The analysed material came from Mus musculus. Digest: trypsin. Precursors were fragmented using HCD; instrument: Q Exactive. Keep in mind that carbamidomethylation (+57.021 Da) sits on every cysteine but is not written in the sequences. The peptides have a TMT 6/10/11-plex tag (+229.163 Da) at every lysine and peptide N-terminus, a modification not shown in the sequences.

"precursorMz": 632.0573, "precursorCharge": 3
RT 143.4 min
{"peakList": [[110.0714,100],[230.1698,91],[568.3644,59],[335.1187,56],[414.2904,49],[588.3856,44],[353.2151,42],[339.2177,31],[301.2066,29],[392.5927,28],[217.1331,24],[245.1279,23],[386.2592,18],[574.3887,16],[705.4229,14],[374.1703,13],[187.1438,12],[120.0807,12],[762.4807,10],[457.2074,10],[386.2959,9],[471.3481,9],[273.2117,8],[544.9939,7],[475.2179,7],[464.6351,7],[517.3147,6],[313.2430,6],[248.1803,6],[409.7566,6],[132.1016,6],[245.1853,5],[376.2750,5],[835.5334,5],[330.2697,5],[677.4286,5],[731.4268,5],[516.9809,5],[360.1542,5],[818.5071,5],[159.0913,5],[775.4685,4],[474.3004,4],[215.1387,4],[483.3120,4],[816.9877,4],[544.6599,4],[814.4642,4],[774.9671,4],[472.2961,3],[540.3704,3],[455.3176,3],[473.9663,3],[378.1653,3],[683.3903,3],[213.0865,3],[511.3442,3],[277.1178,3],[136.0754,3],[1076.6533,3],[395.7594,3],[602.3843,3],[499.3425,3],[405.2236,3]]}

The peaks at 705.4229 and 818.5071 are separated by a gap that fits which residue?
The gap is 113.0842, which matches leucine or isoleucine (L/I), residue mass 113.0841.

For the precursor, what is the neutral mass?
Mass (neutral) 1893.150 Da, computed as (m/z − 1.00728) × 3.

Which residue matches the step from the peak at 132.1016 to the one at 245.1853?
Observed difference: 113.0837. Matching residue: leucine or isoleucine (L/I). Residue mass: 113.0841.

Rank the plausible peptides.
ALPGHLKPFETLL - firm

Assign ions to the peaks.
y1+	132.1016
y2+	245.1853
y7+	1076.6533
b1+	301.2066
b2+	414.2904
b3+	511.3442
b4+	568.3644
b5+	705.4229
b5++	353.2151
b6+	818.5071
b6++	409.7566
b7++	588.3856
b10++	774.9671
a1+	273.2117
a2+	386.2959
a4+	540.3704
a5+	677.4286
internal-TL-CO	187.1438
internal-TL	215.1387
internal-PF-CO	217.1331
internal-PF	245.1279
internal-FE	277.1178
internal-FET-H2O	360.1542
internal-PFE	374.1703
internal-FET	378.1653
internal-LPGH	405.2236
internal-KP	455.3176
internal-LK	471.3481
internal-PFET	475.2179
internal-KPF	602.3843
internal-KPFE	731.4268
internal-PGHLK	762.4807
immonium H	110.0714
immonium F	120.0807
cleaved tag	230.1698
b10++ iso1	775.4685

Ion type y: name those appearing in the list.
y1, y2 and y7.